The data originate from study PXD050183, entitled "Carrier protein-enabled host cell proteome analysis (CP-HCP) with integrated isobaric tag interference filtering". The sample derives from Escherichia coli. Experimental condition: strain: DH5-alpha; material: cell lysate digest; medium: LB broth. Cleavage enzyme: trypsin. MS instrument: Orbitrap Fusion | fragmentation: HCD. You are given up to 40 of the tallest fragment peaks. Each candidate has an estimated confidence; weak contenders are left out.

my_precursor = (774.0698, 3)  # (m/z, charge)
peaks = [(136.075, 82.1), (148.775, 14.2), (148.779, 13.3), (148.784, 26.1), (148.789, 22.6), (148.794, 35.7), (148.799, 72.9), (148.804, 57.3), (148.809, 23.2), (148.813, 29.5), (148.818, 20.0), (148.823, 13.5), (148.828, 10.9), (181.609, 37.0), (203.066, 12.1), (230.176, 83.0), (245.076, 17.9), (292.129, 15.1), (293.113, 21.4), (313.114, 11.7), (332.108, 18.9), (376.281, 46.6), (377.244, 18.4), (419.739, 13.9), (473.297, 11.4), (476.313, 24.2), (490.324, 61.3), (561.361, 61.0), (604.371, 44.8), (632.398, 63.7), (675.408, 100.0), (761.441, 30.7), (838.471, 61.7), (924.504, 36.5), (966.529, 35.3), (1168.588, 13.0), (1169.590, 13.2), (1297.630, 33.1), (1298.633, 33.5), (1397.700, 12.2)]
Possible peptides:
#1 (+229.16)-FVQAYQSDEVYEAANK(+229.16)	almost certain, 99%
Mods: a TMT 6/10/11-plex tag on the N-terminus and a TMT 6/10/11-plex tag on K16; Monoisotopic mass: 2319.1789 Da; Error: +3.7 ppm; Explained intensity: 59%; Bond coverage: 14 of 15; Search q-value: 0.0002; Source protein: D-methionine-binding lipoprotein MetQ (metQ, Q8X8V9); Position in protein: 246-261; Organism: Escherichia coli; Precursor neutral mass: 2319.188 Da
Peaks accounted for:
- 136.075: immonium Y
- 203.066: internal SD
- 292.129: internal YQ
- 376.281: y1+
- 377.244: b1+
- 473.297: y2-NH3+
- 476.313: b2+
- 490.324: y2+
- 561.361: y3+
- 604.371: b3+
- 632.398: y4+
- 675.408: b4+
- 761.441: y5+
- 838.471: b5+
- 924.504: y6+
- 966.529: b6+
- 1168.588: b8+
- 1169.590: b8+ isotope
- 1297.630: b9+
- 1298.633: b9+ isotope